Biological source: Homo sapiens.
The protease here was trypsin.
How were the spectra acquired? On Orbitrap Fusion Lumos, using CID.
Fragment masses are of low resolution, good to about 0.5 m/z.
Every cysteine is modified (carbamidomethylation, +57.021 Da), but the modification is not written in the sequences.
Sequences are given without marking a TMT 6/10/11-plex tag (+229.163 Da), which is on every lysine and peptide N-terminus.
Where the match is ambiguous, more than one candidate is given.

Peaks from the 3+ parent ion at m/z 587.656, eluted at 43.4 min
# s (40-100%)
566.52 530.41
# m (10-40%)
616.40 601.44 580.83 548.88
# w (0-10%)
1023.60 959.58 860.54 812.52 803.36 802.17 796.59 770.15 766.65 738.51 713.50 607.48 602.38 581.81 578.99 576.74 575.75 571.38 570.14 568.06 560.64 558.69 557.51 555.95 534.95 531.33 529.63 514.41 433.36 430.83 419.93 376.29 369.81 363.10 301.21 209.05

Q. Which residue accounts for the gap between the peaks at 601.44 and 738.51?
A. Difference 137.07, in line with histidine (H) (residue mass 137.06).

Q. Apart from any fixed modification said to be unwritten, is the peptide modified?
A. Modified: yes (oxidation on M6).

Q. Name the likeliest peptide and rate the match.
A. GNIAQM(ox)YHAPGK - very high, 99%

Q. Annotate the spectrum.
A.
530.41  y3+
616.40  b9++
601.44  y4+
580.83  b8++
1023.60  b7+
602.38  y4+ isotope
713.50  b5+
531.33  y3+ isotope
860.54  b6+
430.83  b6++
738.51  y5+
557.51  a4+
376.29  y1+
514.41  b3+
369.81  y5++

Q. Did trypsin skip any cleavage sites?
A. No missed cleavages.

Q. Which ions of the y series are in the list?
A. y1, y3, y4 and y5.